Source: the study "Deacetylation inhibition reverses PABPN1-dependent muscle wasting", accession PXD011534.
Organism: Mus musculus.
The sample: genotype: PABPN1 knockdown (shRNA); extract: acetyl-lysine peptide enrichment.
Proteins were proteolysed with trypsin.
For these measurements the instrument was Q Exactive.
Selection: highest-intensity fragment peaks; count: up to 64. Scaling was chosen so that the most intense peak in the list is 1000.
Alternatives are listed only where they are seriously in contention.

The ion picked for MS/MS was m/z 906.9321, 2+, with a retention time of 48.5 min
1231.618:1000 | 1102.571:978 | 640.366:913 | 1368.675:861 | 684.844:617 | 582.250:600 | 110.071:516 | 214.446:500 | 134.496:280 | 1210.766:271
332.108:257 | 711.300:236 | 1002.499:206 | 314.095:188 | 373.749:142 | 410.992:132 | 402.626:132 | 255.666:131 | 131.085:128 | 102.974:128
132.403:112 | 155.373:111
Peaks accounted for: {"y9": 1102.57, "y10 +E": 1231.62, "y11 +H": 1368.68, "y11++": 684.84, "b3 +DDT": 332.11, "b5 +LH": 582.25, "b6 +E": 711.30, "b3-H2O": 314.10, "immonium H": 110.07}
Best hit: DDTLHETEDVK[Acetyl]EAIR (prob. 90%)
Molecular formula: C75H121N21O31
Mass error: -2.3 ppm
Bond coverage: 4 of 14
Order not fixed by the main ion series: D1-T3, T7-R15